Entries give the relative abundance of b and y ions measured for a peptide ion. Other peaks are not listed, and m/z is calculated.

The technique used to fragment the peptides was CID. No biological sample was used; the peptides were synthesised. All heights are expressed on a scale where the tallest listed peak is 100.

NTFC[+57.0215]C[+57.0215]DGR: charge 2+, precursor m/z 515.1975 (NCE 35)
216.0979 | 25.0 b2
232.1404 | 10.7 y2
347.1674 | 7.1 y3
363.1663 | 14.3 b3
407.6522 | 32.2 y6²⁺
458.1760 | 17.9 y7²⁺
507.1980 | 42.8 y4
667.2286 | 60.7 y5
798.2545 | 10.7 b6
814.2971 | 100.0 y6

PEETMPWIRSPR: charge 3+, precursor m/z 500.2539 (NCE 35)
175.1190 | 2.0 y1
227.1026 | 18.0 b2
272.1717 | 1.0 y2
356.1452 | 8.0 b3
359.2037 | 1.0 y3
407.7378 | 2.0 y6²⁺
456.2641 | 19.0 y7²⁺
457.1929 | 5.0 b4
521.7844 | 14.0 y8²⁺
572.3082 | 44.0 y9²⁺
588.2334 | 2.0 b5
628.3889 | 17.0 y5
636.8295 | 100.0 y10²⁺
685.2861 | 1.0 b6
701.3508 | 91.0 y11²⁺

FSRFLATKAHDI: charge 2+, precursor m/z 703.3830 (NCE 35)
247.1288 | 1.0 y2
342.6874 | 2.0 y6²⁺
384.1878 | 13.0 y3
391.2088 | 2.0 b3
412.2267 | 3.0 b7²⁺
434.7480 | 26.0 y8²⁺
455.2249 | 6.0 y4
476.2742 | 3.0 b8²⁺
508.2822 | 2.0 y9²⁺
511.7927 | 2.0 b9²⁺
538.2772 | 6.0 b4
580.3222 | 86.0 b10²⁺
583.3198 | 6.0 y5
586.3328 | 5.0 y10²⁺
629.8488 | 3.0 y11²⁺
637.8356 | 100.0 b11²⁺
651.3613 | 8.0 b5
684.3675 | 11.0 y6
722.3984 | 8.0 b6
755.4046 | 3.0 y7
823.4461 | 8.0 b7
868.4887 | 1.0 y8
951.5411 | 30.0 b8
1015.5571 | 3.0 y9
1022.5782 | 19.0 b9

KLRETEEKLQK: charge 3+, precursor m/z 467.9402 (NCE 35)
147.1128 | 6.5 y1
258.6788 | 6.5 y4²⁺
314.6925 | 35.5 b5²⁺
323.2001 | 19.4 y5²⁺
379.2138 | 6.5 b6²⁺
388.2554 | 9.7 y3
438.2453 | 19.4 y7²⁺
443.7351 | 6.5 b7²⁺
507.7826 | 6.5 b8²⁺
516.3504 | 9.7 y4
527.3300 | 6.5 b4
564.3246 | 19.4 b9²⁺
580.8171 | 12.9 y9²⁺
628.3777 | 100.0 b5
637.3591 | 100.0 y10²⁺
645.3930 | 9.7 y5
757.4203 | 12.9 b6
886.4629 | 3.2 b7